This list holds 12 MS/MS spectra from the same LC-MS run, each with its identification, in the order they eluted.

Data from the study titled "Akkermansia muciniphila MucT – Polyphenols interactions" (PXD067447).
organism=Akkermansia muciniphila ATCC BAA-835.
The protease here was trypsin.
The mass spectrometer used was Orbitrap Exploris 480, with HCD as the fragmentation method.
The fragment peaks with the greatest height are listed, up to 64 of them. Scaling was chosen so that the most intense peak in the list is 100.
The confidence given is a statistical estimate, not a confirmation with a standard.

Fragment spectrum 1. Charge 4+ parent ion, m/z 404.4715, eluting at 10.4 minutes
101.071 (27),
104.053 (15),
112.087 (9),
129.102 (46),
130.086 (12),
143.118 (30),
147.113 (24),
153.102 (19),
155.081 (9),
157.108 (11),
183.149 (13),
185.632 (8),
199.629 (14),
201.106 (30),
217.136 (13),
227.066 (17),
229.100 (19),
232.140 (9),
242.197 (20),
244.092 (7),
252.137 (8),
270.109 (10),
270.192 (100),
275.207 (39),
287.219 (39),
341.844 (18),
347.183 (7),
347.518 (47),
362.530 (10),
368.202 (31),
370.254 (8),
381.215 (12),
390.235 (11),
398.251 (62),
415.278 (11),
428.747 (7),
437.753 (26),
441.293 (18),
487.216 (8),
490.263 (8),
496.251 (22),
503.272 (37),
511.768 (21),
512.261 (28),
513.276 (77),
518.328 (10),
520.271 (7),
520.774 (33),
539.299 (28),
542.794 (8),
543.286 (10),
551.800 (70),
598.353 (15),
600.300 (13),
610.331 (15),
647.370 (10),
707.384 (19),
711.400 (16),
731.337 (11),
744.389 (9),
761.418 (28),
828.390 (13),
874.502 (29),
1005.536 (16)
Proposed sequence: RLQDPMLNEKDKK [0.99]
Calculated mass: 1613.8559 Da
Matched intensity: 65%
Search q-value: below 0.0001
Measured neutral mass: 1613.857 Da
Marked peaks: 147.113 is y1, 275.207 is y2, 390.235 is y3, 518.328 is y4, 647.370 is y5, 761.418 is y6, 381.215 is y6(2+), 874.502 is y7, 437.753 is y7(2+), 1005.536 is y8, 503.272 is y8(2+), 551.800 is y9(2+), 368.202 is y9(3+), 270.192 is b2, 398.251 is b3, 199.629 is b3(2+), 513.276 is b4, 610.331 is b5, 490.263 is b12(3+), 129.102 is y1-H2O, 130.086 is y1-NH3, 744.389 is y6-NH3, 428.747 is y7-H2O(2+), 542.794 is y9-H2O(2+), 543.286 is y9-NH3(2+), 600.300 is y10-H2O(2+), 496.251 is b4-NH3, 242.197 is a2, 370.254 is a3, 201.106 is int. PM-CO, 229.100 is int. PM, 244.092 is int. QD, 487.216 is int. NEKD, 101.071 is imm. Q, 104.053 is imm. M, 112.087 is imm. R-NH3

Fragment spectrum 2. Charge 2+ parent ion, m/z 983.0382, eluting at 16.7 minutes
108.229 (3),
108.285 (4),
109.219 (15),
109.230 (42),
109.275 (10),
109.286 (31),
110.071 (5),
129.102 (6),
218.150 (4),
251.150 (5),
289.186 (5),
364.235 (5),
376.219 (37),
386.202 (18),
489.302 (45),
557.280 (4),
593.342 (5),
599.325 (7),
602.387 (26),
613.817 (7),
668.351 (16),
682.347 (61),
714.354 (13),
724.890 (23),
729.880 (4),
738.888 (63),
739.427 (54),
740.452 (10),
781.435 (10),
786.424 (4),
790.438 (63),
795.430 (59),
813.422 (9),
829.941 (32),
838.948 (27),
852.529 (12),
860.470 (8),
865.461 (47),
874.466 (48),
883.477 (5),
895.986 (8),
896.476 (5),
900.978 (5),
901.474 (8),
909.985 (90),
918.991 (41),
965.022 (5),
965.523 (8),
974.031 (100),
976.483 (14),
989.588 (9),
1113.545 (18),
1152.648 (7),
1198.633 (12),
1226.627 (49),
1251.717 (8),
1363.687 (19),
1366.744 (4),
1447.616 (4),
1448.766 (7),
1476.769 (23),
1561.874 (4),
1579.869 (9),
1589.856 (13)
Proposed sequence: KAADGRDVYHIHIISAAK [0.99]
Calculated mass: 1964.0592 Da
Matched intensity: 81%
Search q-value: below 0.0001
Measured neutral mass: 1964.062 Da
Marked peaks: 218.150 is y2, 289.186 is y3, 376.219 is y4, 489.302 is y5, 602.387 is y6, 852.529 is y8, 989.588 is y9, 1152.648 is y10, 1251.717 is y11, 1366.744 is y12, 1579.869 is y14, 790.438 is y14(2+), 883.477 is y16(2+), 918.991 is y17(2+), 386.202 is b4, 599.325 is b6, 714.354 is b7, 813.422 is b8, 976.483 is b9, 1113.545 is b10, 557.280 is b10(2+), 1226.627 is b11, 613.817 is b11(2+), 1363.687 is b12, 682.347 is b12(2+), 1476.769 is b13, 738.888 is b13(2+), 1589.856 is b14, 795.430 is b14(2+), 838.948 is b15(2+), 874.466 is b16(2+), 909.985 is b17(2+), 129.102 is y1-H2O, 781.435 is y14-H2O(2+), 729.880 is b13-H2O(2+), 786.424 is b14-H2O(2+), 829.941 is b15-H2O(2+), 865.461 is b16-H2O(2+), 900.978 is b17-H2O(2+), 901.474 is b17-NH3(2+), 1198.633 is a11, 1448.766 is a13, 974.031 is p-H2O(2+), 251.150 is int. HI, 364.235 is int. IHI, 110.071 is imm. H

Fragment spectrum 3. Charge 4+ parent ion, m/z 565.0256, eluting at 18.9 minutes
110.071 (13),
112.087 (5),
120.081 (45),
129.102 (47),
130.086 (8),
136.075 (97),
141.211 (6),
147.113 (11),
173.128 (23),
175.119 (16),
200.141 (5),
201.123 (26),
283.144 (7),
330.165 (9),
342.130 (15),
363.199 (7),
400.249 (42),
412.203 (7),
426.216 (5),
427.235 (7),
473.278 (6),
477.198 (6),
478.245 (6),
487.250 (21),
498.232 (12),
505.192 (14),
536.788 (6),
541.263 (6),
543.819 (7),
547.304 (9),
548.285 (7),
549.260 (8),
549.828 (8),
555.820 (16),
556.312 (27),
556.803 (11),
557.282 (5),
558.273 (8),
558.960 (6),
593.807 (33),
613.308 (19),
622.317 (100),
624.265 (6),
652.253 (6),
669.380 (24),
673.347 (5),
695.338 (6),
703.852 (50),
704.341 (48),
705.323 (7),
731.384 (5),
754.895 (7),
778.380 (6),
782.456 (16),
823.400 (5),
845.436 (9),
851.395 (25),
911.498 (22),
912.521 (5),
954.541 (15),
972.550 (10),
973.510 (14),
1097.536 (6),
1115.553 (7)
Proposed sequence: AKPDEYFYGGGVQNGRFSHK [0.99]
Calculated mass: 2256.0712 Da
Matched intensity: 59%
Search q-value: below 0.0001
Measured neutral mass: 2256.073 Da
Marked peaks: 147.113 is y1, 731.384 is y6, 845.436 is y7, 973.510 is y8, 487.250 is y8(2+), 536.788 is y9(2+), 593.807 is y11(2+), 622.317 is y12(2+), 703.852 is y13(2+), 200.141 is b2, 541.263 is b5, 851.395 is b7, 704.341 is b19(3+), 129.102 is y1-H2O, 130.086 is y1-NH3, 478.245 is y8-H2O(2+), 613.308 is y12-H2O(2+), 695.338 is y13-NH3(2+), 823.400 is a7, 342.130 is int. PDE, 505.192 is int. PDEY, 110.071 is imm. H, 112.087 is imm. R-NH3, 120.081 is imm. F, 136.075 is imm. Y

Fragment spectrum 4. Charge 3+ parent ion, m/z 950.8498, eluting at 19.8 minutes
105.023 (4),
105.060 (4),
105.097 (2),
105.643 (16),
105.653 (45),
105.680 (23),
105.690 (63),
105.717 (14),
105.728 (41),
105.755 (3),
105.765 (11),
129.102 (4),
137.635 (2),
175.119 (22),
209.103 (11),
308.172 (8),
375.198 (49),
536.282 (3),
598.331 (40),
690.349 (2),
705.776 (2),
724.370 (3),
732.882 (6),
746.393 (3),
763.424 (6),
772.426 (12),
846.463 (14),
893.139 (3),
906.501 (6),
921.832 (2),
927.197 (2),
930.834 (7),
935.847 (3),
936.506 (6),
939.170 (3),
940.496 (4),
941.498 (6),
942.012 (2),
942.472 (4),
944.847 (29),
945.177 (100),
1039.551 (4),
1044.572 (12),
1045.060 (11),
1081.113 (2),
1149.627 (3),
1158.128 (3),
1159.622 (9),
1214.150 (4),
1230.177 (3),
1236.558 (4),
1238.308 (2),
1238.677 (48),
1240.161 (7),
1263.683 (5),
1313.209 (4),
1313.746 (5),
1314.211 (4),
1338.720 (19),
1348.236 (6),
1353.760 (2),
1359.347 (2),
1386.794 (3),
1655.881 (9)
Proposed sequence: AHVVEARPGLEVKPGDRVHLSIDAER [0.90]
Calculated mass: 2849.5260 Da
Matched intensity: 57%
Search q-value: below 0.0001
Measured neutral mass: 2849.528 Da
Marked peaks: 175.119 is y1, 375.198 is y3, 690.349 is y6, 940.496 is y8, 1039.551 is y9, 598.331 is y10(2+), 732.882 is y13(2+), 846.463 is y15(2+), 1044.572 is y19(2+), 1158.128 is y21(2+), 209.103 is b2, 308.172 is b3, 536.282 is b5, 763.424 is b7, 1159.622 is b11, 1386.794 is b13, 1655.881 is b16, 906.501 is b17(2+), 1081.113 is b20(2+), 1238.677 is b23(2+), 1338.720 is b25(2+), 724.370 is y13-NH3(2+), 1149.627 is y21-NH3(2+), 1214.150 is y22-NH3(2+), 1263.683 is y23-NH3(2+), 1313.209 is y24-NH3(2+), 746.393 is b7-NH3, 1230.177 is b23-NH3(2+), 944.847 is p-H2O(3+), 945.177 is p-NH3(3+)

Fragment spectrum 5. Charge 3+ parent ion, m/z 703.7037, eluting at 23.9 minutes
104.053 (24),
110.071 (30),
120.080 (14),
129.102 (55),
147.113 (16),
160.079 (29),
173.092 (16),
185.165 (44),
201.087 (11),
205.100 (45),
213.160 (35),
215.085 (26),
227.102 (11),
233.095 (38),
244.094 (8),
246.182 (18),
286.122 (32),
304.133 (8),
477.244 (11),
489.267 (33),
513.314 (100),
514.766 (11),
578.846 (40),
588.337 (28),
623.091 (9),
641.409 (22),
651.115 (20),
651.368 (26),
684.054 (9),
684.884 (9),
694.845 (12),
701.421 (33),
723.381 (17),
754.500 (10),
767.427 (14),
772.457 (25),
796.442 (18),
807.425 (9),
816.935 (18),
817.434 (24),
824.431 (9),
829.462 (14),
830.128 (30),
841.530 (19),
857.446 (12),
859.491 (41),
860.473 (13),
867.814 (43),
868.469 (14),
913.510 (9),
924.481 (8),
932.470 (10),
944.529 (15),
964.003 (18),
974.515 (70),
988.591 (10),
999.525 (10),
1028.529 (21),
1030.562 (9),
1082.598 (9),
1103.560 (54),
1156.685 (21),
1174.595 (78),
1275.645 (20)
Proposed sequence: PEIHPTAVVHPAAEIADDVK [0.90]
Calculated mass: 2108.0902 Da
Matched intensity: 16%
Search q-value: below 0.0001
Measured neutral mass: 2108.089 Da
Marked peaks: 147.113 is y1, 246.182 is y2, 1028.529 is y10, 514.766 is y10(2+), 816.935 is y16(2+), 227.102 is b2, 477.244 is b4, 944.529 is b9, 817.434 is b16(2+), 932.470 is b18(2+), 129.102 is y1-H2O, 110.071 is imm. H
Probably mixed in: MTAEDSALVNEVK (2+, m/z 703.84): 233.095 is b2, 304.133 is b3, 489.267 is y4, 588.337 is y5, 701.421 is y6, 772.457 is y7, 859.491 is y8, 974.515 is y9, 1103.560 is y10, 1174.595 is y11, 1275.645 is y12

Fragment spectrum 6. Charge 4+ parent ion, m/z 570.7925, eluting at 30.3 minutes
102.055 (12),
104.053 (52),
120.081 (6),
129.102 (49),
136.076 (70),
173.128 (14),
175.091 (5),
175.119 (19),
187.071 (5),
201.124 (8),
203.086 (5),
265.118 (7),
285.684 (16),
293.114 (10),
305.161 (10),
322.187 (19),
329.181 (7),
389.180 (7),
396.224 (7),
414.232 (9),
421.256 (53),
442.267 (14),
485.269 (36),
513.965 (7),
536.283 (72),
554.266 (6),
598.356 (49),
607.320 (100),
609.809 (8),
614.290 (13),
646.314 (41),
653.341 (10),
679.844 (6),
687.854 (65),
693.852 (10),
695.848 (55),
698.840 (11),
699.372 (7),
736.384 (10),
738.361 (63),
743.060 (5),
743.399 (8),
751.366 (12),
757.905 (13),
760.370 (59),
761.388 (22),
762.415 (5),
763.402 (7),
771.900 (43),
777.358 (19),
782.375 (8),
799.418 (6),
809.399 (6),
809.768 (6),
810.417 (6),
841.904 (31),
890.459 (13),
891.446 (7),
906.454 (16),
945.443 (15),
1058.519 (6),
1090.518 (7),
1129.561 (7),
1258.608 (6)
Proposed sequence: GVKEAIYEVNRDPAMADVFR [0.99]
Calculated mass: 2279.1369 Da
Matched intensity: 79%
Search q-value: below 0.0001
Measured neutral mass: 2279.141 Da
Marked peaks: 175.119 is y1, 322.187 is y2, 421.256 is y3, 536.283 is y4, 607.320 is y5, 738.361 is y6, 809.399 is y7, 906.454 is y8, 646.314 is y11(2+), 695.848 is y12(2+), 760.370 is y13(2+), 841.904 is y14(2+), 414.232 is b4, 485.269 is b5, 598.356 is b6, 890.459 is b8, 687.854 is b12(2+), 736.384 is b13(2+), 771.900 is b14(2+), 305.161 is y2-NH3, 751.366 is y13-H2O(2+), 396.224 is b4-H2O, 129.102 is a2, 175.091 is int. AM-CO, 187.071 is int. AD, 203.086 is int. AM, 265.118 is int. YE-CO, 293.114 is int. YE, 329.181 is int. KEA, 442.267 is int. KEAI, 102.055 is imm. E, 104.053 is imm. M, 120.081 is imm. F, 136.076 is imm. Y

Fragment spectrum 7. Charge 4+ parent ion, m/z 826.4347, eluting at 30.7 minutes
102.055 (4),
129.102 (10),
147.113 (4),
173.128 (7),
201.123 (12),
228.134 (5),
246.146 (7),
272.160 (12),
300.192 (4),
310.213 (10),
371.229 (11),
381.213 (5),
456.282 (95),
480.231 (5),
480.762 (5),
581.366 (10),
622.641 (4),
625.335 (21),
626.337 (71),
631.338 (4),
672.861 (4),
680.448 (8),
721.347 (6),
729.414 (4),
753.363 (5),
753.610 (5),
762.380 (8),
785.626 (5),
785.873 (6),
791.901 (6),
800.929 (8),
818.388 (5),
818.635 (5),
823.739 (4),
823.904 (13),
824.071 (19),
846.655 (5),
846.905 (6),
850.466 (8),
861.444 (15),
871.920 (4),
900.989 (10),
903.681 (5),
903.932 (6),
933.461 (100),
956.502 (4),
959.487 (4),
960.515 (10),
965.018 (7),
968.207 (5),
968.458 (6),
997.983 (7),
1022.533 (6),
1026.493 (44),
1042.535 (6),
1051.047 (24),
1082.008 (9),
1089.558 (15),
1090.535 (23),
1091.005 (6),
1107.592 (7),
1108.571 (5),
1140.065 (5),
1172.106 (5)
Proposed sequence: RLFESEVVEIGDQTVEIHGIAREAGYRTK [0.90]
Calculated mass: 3301.7055 Da
Matched intensity: 20%
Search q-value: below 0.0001
Measured neutral mass: 3301.710 Da
Marked peaks: 147.113 is y1, 800.929 is y14(2+), 850.466 is y15(2+), 900.989 is y16(2+), 965.018 is y17(2+), 1022.533 is y18(2+), 1051.047 is y19(2+), 1107.592 is y20(2+), 1172.106 is y21(2+), 762.380 is b6, 861.444 is b7, 960.515 is b8, 480.762 is b8(2+), 1089.558 is b9, 129.102 is y1-H2O, 956.502 is y17-NH3(2+), 1042.535 is y19-NH3(2+), 102.055 is imm. E

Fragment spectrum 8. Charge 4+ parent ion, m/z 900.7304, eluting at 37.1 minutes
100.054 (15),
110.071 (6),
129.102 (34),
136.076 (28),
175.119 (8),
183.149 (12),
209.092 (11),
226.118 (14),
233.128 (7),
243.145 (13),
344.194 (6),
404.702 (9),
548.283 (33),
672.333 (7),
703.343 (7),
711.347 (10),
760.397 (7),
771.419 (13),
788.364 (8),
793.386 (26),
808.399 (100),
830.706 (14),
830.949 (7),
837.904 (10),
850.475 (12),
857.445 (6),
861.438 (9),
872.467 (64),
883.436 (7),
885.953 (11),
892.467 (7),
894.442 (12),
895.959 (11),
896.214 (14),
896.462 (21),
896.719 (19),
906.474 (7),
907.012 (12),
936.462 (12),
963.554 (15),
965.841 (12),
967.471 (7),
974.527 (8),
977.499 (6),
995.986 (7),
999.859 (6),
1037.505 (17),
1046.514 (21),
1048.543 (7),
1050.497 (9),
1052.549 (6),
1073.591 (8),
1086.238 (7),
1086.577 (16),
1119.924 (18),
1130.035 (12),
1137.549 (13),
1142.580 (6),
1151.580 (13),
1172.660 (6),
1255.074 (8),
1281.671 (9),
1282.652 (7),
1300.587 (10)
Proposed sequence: NKTIFTPHVDCGDFVIIVNADKVVLTGNKENAK [0.90]
Calculated mass: 3598.8818 Da
Matched intensity: 34%
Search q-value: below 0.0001
Measured neutral mass: 3598.892 Da
Marked peaks: 760.397 is y7, 861.438 is y8, 974.527 is y9, 1073.591 is y10, 1172.660 is y11, 850.475 is y16(2+), 907.012 is y17(2+), 963.554 is y18(2+), 1281.671 is y24(2+), 965.841 is y27(3+), 1048.543 is y29(3+), 1086.238 is y30(3+), 1119.924 is y31(3+), 243.145 is b2, 344.194 is b3, 788.364 is b14(2+), 837.904 is b15(2+), 894.442 is b16(2+), 129.102 is y1-H2O, 226.118 is b2-NH3, 896.214 is p-H2O(4+), 896.462 is p-NH3(4+), 110.071 is imm. H, 896.719 is p-NH3(4+) 13C, 1086.577 is y30(3+) 13C
Probably mixed in: DWKEIKVPSSWQTQGYGTPIYSNQPYPFER (4+, m/z 901.19): 175.119 is y1, 548.283 is y4, 672.333 is b5, 711.347 is y5, 808.399 is y6, 936.462 is y7, 1050.497 is y8, 1300.587 is y10

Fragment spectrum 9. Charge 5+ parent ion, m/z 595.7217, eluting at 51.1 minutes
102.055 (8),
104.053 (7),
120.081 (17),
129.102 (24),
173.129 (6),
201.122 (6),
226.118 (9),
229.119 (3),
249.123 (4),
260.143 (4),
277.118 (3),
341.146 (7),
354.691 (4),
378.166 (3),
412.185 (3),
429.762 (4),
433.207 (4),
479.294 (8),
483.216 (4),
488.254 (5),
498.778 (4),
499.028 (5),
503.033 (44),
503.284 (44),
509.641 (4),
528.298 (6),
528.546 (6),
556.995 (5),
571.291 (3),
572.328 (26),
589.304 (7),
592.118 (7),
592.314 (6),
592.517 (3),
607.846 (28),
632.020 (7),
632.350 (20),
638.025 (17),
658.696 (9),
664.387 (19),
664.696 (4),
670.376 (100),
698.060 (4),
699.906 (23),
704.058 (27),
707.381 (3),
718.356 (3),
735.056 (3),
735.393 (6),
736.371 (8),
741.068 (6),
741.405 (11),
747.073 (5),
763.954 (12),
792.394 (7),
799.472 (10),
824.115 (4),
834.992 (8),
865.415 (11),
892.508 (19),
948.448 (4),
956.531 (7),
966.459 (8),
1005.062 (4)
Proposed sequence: MKVETFETPQDAAKALAGEVAELIRTR [0.99]
Calculated mass: 2973.5594 Da
Matched intensity: 68%
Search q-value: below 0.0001
Measured neutral mass: 2973.572 Da
Marked peaks: 429.762 is y7(2+), 479.294 is y8(2+), 572.328 is y10(2+), 607.846 is y11(2+), 664.387 is y12(2+), 699.906 is y13(2+), 763.954 is y14(2+), 509.641 is y14(3+), 799.472 is y15(2+), 834.992 is y16(2+), 556.995 is y16(3+), 892.508 is y17(2+), 956.531 is y18(2+), 638.025 is y18(3+), 1005.062 is y19(2+), 670.376 is y19(3+), 704.058 is y20(3+), 747.073 is y21(3+), 260.143 is b2, 488.254 is b4, 589.304 is b5, 736.371 is b6, 865.415 is b7, 433.207 is b7(2+), 966.459 is b8, 571.291 is b5-H2O, 718.356 is b6-H2O, 948.448 is b8-H2O, 592.118 is p-H2O(5+), 592.314 is p-NH3(5+), 201.122 is int. VE-CO, 226.118 is int. PQ, 229.119 is int. VE, 249.123 is int. TF, 277.118 is int. FE, 341.146 is int. PQD, 378.166 is int. ETF, 412.185 is int. PQDA, 483.216 is int. PQDAA, 102.055 is imm. E, 104.053 is imm. M, 120.081 is imm. F, 592.517 is p-NH3(5+) 13C

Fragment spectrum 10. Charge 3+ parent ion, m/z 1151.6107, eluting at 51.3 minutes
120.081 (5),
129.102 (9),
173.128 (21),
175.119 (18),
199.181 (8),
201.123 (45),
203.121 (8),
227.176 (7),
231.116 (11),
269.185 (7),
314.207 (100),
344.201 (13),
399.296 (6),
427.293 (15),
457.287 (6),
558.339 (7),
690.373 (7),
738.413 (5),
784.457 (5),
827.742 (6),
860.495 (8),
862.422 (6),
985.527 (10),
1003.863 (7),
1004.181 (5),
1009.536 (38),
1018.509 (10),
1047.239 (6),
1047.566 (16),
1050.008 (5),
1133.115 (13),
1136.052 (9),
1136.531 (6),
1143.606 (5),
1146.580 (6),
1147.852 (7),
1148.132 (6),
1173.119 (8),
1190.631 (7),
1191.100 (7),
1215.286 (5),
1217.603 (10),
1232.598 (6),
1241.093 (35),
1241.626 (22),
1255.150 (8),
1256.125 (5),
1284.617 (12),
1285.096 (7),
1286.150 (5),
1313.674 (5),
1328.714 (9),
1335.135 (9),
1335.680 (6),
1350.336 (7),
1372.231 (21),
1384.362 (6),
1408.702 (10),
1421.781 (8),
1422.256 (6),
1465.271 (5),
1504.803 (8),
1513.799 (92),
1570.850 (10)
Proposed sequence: SIIIPSVSFEDTTVEDAIDYLRKKSIELDR [0.90]
Calculated mass: 3451.8086 Da
Matched intensity: 45%
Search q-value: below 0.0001
Measured neutral mass: 3451.810 Da
Marked peaks: 175.119 is y1, 860.495 is y7, 1133.115 is y19(2+), 1190.631 is y20(2+), 1255.150 is y21(2+), 1465.271 is y25(2+), 1513.799 is y26(2+), 201.123 is b2, 314.207 is b3, 427.293 is b4, 1504.803 is y26-H2O(2+), 173.128 is a2, 399.296 is a4, 199.181 is int. II-CO, 227.176 is int. II, 120.081 is imm. F

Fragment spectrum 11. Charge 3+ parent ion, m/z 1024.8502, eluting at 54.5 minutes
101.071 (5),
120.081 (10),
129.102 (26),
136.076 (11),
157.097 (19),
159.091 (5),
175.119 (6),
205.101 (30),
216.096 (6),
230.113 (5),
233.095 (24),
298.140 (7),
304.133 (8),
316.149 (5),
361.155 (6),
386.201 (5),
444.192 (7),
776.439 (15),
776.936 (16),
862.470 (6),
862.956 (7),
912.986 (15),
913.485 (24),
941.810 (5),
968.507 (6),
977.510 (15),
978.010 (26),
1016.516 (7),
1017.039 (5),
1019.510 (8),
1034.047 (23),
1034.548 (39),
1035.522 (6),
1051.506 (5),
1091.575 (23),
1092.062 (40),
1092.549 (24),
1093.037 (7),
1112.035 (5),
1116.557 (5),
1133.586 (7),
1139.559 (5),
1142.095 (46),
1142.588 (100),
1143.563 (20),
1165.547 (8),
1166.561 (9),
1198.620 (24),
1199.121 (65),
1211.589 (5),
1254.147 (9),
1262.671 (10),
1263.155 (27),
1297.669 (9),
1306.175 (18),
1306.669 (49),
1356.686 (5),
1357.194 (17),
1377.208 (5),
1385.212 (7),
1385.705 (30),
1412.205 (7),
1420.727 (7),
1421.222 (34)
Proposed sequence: TMAGTSQLTDLETGDFSEFILNRLGLSR [0.99]
Calculated mass: 3071.5234 Da
Matched intensity: 65%
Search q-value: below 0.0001
Measured neutral mass: 3071.529 Da
Marked peaks: 175.119 is y1, 776.439 is y13(2+), 862.470 is y15(2+), 912.986 is y16(2+), 977.510 is y17(2+), 1034.047 is y18(2+), 1091.575 is y19(2+), 1142.095 is y20(2+), 1198.620 is y21(2+), 1262.671 is y22(2+), 1306.175 is y23(2+), 1356.686 is y24(2+), 1385.212 is y25(2+), 1420.727 is y26(2+), 233.095 is b2, 304.133 is b3, 361.155 is b4, 968.507 is y17-H2O(2+), 1133.586 is y20-NH3(2+), 1254.147 is y22-NH3(2+), 1297.669 is y23-NH3(2+), 1412.205 is y26-NH3(2+), 444.192 is b5-H2O, 205.101 is a2, 230.113 is int. AGT, 101.071 is imm. Q, 120.081 is imm. F, 776.936 is y13(2+) 13C, 913.485 is y16(2+) 13C, 978.010 is y17(2+) 13C, 1034.548 is y18(2+) 13C, 1142.588 is y20(2+) 13C, 1199.121 is y21(2+) 13C, 1306.669 is y23(2+) 13C

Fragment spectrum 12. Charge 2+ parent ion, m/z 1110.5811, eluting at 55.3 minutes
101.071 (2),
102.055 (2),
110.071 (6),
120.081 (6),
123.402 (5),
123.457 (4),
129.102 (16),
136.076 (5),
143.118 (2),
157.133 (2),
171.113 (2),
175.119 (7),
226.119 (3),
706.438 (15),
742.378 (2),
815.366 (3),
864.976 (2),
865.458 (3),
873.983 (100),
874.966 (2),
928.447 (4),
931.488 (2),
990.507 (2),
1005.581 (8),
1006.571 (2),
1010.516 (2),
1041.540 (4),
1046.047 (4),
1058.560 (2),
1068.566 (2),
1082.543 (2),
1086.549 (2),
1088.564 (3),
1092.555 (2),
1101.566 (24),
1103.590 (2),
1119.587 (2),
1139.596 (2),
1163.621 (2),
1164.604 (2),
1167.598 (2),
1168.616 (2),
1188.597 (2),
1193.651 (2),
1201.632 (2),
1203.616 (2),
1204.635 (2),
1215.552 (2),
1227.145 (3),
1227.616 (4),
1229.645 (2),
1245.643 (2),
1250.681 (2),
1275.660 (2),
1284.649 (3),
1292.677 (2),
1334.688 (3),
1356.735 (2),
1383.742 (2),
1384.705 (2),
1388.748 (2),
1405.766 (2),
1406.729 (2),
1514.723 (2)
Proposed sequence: EAASDPMLLATDLADYLVRR [0.90]
Calculated mass: 2219.1256 Da
Matched intensity: 62%
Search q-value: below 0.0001
Measured neutral mass: 2219.148 Da
Marked peaks: 175.119 is y1, 706.438 is y5, 1005.581 is y8, 1292.677 is y11, 1405.766 is y12, 873.983 is y15(2+), 931.488 is y16(2+), 1010.516 is y18(2+), 1046.047 is y19(2+), 815.366 is b8, 928.447 is b9, 1215.552 is b12, 1514.723 is b15, 1103.590 is y9-NH3, 1204.635 is y10-NH3, 1275.660 is y11-NH3, 1388.748 is y12-NH3, 864.976 is y15-H2O(2+), 865.458 is y15-NH3(2+), 102.055 is a1, 1101.566 is p-H2O(2+), 136.076 is imm. Y